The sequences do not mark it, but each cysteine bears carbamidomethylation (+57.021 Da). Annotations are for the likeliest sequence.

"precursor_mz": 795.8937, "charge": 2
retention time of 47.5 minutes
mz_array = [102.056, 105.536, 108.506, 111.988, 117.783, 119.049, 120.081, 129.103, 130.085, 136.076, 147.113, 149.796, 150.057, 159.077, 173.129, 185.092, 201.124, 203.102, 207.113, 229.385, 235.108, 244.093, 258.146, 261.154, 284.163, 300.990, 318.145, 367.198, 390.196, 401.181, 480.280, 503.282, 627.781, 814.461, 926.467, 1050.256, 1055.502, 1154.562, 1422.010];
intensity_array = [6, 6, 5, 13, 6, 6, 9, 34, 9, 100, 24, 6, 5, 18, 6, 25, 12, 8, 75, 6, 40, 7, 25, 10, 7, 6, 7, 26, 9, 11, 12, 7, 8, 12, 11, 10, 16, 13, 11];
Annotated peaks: 147.113: y1 +K; 367.198: y3 +GY; 480.280: y4 +I; 926.467: y8; 1055.502: y9 +E; 235.108: b2 +AY; 129.103: y1-H2O; 130.085: y1-NH3; 318.145: b3-H2O; 207.113: a2; 173.129: internal TV-CO; 185.092: internal TT-H2O; 201.124: internal TV; 203.102: internal TT; 102.056: imm E; 136.076: imm Y
Match: AYTTVETDVMIGYK, confident
Modified residues: none
Chemical formula: C71H111N15O24S
Theoretical neutral mass: 1589.7647 Da
Intensity explained: 65%
Protein match: Glutamate mutase (mutL2, S5ZZA6)
Order not fixed by the main ion series: A1-Y2, T3-V5, T7-M10, G12-Y13

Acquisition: The sample: organism: Treponema pedis; material: cell pellet. Digestion was done with trypsin. Analysis was carried out on Q Exactive.